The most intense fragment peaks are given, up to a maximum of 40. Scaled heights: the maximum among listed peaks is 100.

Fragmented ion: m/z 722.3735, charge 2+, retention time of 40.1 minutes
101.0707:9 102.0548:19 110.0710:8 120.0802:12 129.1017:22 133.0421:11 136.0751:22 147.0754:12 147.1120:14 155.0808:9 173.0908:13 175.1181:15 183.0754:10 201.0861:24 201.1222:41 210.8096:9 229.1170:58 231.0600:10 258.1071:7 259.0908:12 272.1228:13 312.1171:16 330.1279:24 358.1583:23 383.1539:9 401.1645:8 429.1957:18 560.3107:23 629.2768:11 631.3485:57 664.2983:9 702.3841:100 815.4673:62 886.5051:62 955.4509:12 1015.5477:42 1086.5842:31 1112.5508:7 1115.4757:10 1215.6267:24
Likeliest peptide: VEEAEALAASNLAR
Match confidence: 99%
Mods: none | Precursor mass error: -2.8 ppm | Explained intensity: 79% | Backbone bonds with an ion: 9 of 13 | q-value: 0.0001 | Protein: Myosin heavy chain, striated muscle-like isoform X1 (LOC116299520, A0A6P8IE54) | Residues: 1872-1885 | Measured neutral mass: 1442.732 Da | Peptide ends: one end was not made by the enzyme | Residues the ladder does not order: V1-E2, S10-A13
Interpreted peaks: 102.0548 imm. E, 173.0908 internal EA-CO, 175.1181 y1, 183.0754 internal EA-H2O, 201.0861 internal EA, 201.1222 a2, 229.1170 b2, 259.0908 internal EE, 272.1228 internal AEA, 312.1171 internal EEA-H2O, 330.1279 internal EEA, 358.1583 b3, 401.1645 internal EAEA, 429.1957 b4, 560.3107 y5, 629.2768 b6, 631.3485 y6, 702.3841 y7, 815.4673 y8, 886.5051 y9, 1015.5477 y10, 1086.5842 y11, 1215.6267 y12

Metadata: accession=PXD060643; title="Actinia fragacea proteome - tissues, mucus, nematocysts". The sample analysed here came from Actinia fragacea. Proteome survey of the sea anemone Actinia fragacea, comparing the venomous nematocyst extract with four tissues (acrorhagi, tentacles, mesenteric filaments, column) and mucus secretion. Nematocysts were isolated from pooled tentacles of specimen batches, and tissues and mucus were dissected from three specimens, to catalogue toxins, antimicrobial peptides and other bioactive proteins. Recorded for this sample: extract: SDT buffer protein extract, trypsin digest. Digestion was done with trypsin. The instrument in this experiment was Q Exactive HF; ions were fragmented by HCD.